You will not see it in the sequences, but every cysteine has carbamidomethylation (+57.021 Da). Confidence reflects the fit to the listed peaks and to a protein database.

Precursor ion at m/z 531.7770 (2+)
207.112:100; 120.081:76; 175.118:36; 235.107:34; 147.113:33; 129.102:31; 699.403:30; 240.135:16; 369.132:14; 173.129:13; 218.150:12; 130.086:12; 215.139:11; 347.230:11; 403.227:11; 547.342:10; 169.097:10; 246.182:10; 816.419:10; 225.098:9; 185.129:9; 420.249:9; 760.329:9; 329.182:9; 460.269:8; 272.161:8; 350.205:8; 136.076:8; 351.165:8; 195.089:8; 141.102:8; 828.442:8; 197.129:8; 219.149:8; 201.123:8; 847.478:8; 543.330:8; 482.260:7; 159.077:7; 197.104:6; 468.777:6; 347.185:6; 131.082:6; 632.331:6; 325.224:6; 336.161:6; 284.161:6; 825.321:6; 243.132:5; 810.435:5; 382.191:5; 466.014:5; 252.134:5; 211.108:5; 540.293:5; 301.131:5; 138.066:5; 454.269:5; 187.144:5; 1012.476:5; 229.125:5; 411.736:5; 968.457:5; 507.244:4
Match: SFEPAAIEAK (0.99)
Modifications: none | Elemental formula: C48H75N11O16 | Theoretical neutral mass: 1061.5393 Da | Error: +0.1 ppm | Share of listed intensity explained: 56% | Backbone bonds with an ion: 4 of 9 | Protein: Valine--tRNA ligase (valS, Q1LK19) | Position in protein: 11-20 | Organism: Cupriavidus metallidurans | Measured neutral mass: 1061.539 Da
Labelled peaks:
207.112:100 a(2); 120.081:76 F immonium; 175.118:36 n/a; 235.107:34 b(2); 147.113:33 y(1); 129.102:31 y(1)-H2O; 699.403:30 y(7); 240.135:16 internal PAA; 369.132:14 n/a; 173.129:13 n/a; 218.150:12 y(2); 130.086:12 y(1)-NH3; 215.139:11 internal IE-CO; 347.230:11 n/a; 403.227:11 n/a; 547.342:10 n/a; 169.097:10 internal PA; 246.182:10 n/a; 816.419:10 n/a; 225.098:9 n/a; 185.129:9 internal AI; 420.249:9 n/a; 760.329:9 n/a; 329.182:9 y(3)-H2O; 460.269:8 n/a; 272.161:8 n/a; 350.205:8 y(7)(2+); 136.076:8 n/a; 351.165:8 n/a; 195.089:8 n/a; 141.102:8 internal PA-CO; 828.442:8 y(8); 197.129:8 n/a; 219.149:8 n/a; 201.123:8 y(2)-NH3; 847.478:8 n/a; 543.330:8 n/a; 482.260:7 internal PAAIE; 159.077:7 n/a; 197.104:6 n/a; 468.777:6 n/a; 347.185:6 n/a; 131.082:6 n/a; 632.331:6 n/a; 325.224:6 n/a; 336.161:6 n/a; 284.161:6 n/a; 825.321:6 n/a; 243.132:5 internal IE; 810.435:5 y(8)-H2O; 382.191:5 n/a; 466.014:5 n/a; 252.134:5 n/a; 211.108:5 n/a; 540.293:5 n/a; 301.131:5 n/a; 138.066:5 n/a; 454.269:5 n/a; 187.144:5 n/a; 1012.476:5 n/a; 229.125:5 n/a; 411.736:5 n/a; 968.457:5 n/a; 507.244:4 n/a

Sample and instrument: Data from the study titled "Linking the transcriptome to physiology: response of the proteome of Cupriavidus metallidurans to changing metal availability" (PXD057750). Sample origin: Cupriavidus metallidurans CH34. Recorded for this sample: medium: Tris-buffered mineral salt medium with sodium gluconate. Protease: trypsin. Fragment spectra were generated by HCD and measured on Orbitrap Exploris 480.